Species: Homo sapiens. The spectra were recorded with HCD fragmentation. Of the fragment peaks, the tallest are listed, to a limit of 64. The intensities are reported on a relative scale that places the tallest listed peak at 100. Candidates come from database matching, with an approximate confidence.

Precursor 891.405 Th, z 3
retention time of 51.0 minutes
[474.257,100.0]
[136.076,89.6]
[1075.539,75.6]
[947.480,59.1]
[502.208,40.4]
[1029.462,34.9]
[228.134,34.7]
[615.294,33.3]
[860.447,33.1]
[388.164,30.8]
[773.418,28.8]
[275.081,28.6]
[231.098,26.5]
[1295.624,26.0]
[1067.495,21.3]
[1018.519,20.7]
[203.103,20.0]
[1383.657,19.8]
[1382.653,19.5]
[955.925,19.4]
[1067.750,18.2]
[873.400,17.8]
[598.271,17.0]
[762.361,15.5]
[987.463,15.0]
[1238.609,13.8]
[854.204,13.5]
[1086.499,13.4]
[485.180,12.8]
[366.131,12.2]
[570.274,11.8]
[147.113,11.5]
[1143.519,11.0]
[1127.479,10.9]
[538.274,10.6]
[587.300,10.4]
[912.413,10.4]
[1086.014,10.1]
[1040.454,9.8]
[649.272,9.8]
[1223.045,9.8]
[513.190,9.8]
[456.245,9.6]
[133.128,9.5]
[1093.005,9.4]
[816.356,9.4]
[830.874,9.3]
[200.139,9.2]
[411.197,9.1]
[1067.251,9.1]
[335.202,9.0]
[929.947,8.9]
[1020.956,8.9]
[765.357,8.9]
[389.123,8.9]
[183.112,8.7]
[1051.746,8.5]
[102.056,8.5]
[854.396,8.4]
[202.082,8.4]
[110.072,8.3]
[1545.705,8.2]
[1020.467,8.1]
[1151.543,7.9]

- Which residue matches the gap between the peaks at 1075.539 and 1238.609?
  It works out to 163.070, which fits tyrosine (Y) (residue mass 163.063).

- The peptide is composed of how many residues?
  Its length is 24 residues.

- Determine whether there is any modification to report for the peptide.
  Yes, it is modified: carbamidomethylation on C3.

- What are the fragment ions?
  773.418 (y7) | 860.447 (y8 +S) | 947.480 (y9 +S) | 1018.519 (y10 +A) | 1075.539 (y11 +G) | 538.274 (y11^2+) | 1238.609 (y12 +Y) | 1295.624 (y13 +G) | 1382.653 (y14 +S) | 1545.705 (y15 +Y) | 830.874 (y16^2+ +D) | 912.413 (y17^2+ +Y) | 955.925 (y18^2+ +S) | 1029.462 (y19^2+ +F) | 1086.014 (y20^2+ +I) | 1223.045 (y22^2+ +C(cam)N) | 228.134 (b2 +IN) | 388.164 (b3 +C(cam)) | 502.208 (b4 +N) | 615.294 (b5 +I) | 762.361 (b6 +F) | 1127.479 (b9 +SYD) | 1020.467 (y19-H2O^2+) | 1020.956 (y19-NH3^2+) | 485.180 (b4-NH3) | 598.271 (b5-NH3) | 200.139 (a2) | 587.300 (a5) | 203.103 (int(TE-CO)) | 231.098 (int(TE)) | 275.081 (int(NC(cam))) | 366.131 (int(SYD)) | 389.123 (int(NC(cam)N)) | 456.245 (int(KPTE)) | 102.056 (imm(E)) | 136.076 (imm(Y)) | 1383.657 (y14 isotope)

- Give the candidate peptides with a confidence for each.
  #1 INC(cam)NIFSYDYSGYGASSGKPTEKN (99%)

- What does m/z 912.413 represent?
  The peak at m/z 912.413 comes from y17^2+, that is, the last 17 residues (YDYSGYGASSGKPTEKN), charge 2+.

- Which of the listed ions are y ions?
  y7, y8, y9, y10, y11, y12, y13, y14, y15, y16, y17, y18, y19, y20 and y22.

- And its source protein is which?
  Alpha/beta hydrolase domain-containing protein 17B (ABHD17B, Q5VST6), residues 118 to 141.